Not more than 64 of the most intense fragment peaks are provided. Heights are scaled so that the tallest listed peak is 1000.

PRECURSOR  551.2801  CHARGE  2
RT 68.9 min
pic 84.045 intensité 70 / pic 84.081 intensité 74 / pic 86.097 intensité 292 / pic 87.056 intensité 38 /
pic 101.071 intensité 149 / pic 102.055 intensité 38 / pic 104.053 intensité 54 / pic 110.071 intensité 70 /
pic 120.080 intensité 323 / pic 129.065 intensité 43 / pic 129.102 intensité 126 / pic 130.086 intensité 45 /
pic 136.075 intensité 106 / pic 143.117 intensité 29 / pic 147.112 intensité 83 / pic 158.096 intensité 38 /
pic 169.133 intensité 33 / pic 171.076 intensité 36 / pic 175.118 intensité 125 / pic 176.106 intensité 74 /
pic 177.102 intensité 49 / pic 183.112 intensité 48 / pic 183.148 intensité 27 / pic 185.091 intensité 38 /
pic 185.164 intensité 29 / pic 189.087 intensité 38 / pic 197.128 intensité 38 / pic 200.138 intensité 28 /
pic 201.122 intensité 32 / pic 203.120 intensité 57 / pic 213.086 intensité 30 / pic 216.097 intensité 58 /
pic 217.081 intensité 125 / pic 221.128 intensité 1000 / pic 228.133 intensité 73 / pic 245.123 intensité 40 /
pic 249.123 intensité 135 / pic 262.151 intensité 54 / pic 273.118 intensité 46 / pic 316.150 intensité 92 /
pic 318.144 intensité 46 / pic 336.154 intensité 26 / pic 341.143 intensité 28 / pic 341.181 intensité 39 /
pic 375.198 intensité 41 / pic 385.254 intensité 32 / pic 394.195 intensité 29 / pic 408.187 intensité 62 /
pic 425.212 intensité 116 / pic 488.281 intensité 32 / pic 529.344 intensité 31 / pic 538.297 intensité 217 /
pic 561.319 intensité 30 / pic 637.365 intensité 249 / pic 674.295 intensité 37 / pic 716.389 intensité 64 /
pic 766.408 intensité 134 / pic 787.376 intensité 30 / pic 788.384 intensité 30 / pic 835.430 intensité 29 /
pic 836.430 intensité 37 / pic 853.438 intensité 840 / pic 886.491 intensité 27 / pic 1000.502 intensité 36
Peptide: TFSEVIYSR (0.99)
Theoretical neutral mass: 1100.5502 Da
Bond coverage: 8 of 8
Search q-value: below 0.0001
Fragment ions: immonium E-H2O 84.05, immonium L/I 86.10, immonium E 102.06, immonium F 120.08, immonium Y 136.08, y1+ 175.12, internal SE-CO 189.09, internal SE 217.08, a2+ 221.13, y2-NH3+ 245.12, b2+ 249.12, y2+ 262.15, internal SEV 316.15, b3-H2O+ 318.14, b3+ 336.15, y6-NH3++ 375.20, y3-NH3+ 408.19, y3+ 425.21, y4+ 538.30, y5+ 637.37, y6+ 766.41, y7-H2O+ 835.43, y7+ 853.44, y8+ 1000.50

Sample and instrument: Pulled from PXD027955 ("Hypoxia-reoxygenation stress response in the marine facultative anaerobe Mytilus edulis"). The specimen is from Mytilus edulis. Sample details: material: digestive gland mitochondria; extract: phosphoprotein enrichment; treatment: hypoxia-reoxygenation (10 min anoxia, 15 min reoxygenation). Cleavage enzyme: trypsin. MS instrument: Q Exactive.